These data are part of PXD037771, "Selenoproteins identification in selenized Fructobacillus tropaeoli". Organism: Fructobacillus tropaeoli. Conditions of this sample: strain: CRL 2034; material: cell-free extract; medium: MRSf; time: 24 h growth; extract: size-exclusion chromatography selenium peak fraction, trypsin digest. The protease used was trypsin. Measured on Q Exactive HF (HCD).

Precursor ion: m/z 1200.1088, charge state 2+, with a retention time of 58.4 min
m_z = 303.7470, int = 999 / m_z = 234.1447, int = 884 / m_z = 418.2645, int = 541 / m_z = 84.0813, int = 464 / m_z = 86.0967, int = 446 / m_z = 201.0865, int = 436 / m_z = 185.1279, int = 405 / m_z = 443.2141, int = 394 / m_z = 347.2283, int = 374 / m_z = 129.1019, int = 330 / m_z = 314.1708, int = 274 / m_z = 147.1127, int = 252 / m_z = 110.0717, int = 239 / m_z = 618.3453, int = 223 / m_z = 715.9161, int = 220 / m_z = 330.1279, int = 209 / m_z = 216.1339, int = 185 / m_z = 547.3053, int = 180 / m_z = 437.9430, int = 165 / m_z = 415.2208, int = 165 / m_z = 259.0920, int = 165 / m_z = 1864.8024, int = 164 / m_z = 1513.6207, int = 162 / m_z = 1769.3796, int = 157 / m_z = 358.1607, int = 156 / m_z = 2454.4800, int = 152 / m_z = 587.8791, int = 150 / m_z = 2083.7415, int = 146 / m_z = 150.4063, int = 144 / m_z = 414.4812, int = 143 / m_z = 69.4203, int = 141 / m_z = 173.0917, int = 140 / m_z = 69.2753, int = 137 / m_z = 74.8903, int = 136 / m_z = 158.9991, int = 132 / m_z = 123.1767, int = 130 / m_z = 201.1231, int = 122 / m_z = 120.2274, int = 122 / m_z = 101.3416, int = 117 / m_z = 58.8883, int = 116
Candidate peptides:
- LAEEVTAFVHGQAAVEEAEALSK [90%]
Formula: C105H167N27O37; Calculated monoisotopic mass: 2398.2016 Da; Precursor error: +0.6 ppm; Bond coverage: 9 of 22; From protein: Tyrosine--tRNA ligase (tyrS, A0A3F3HG44); Location: 294-316; Neutral mass: 2398.203 Da; Order not fixed by the main ion series: L1-A2, V5-E17
Peak labels: [(147.1127, "y1 +K"), (234.1447, "y2 +S"), (347.2283, "y3 +L"), (418.2645, "y4 +A"), (547.3053, "y5 +E"), (618.3453, "y6 +A"), (185.1279, "b2 +LA"), (314.1708, "b3 +E"), (443.2141, "b4 +E"), (129.1019, "y1-H2O"), (216.1339, "y2-H2O"), (415.2208, "a4"), (173.0917, "int(TA)"), (201.0865, "int(AE)"), (201.1231, "int(VT)"), (259.0920, "int(EE)"), (330.1279, "int(AEE)"), (358.1607, "int(EEV)"), (84.0813, "imm. K-NH3"), (86.0967, "imm. L/I"), (110.0717, "imm. H")]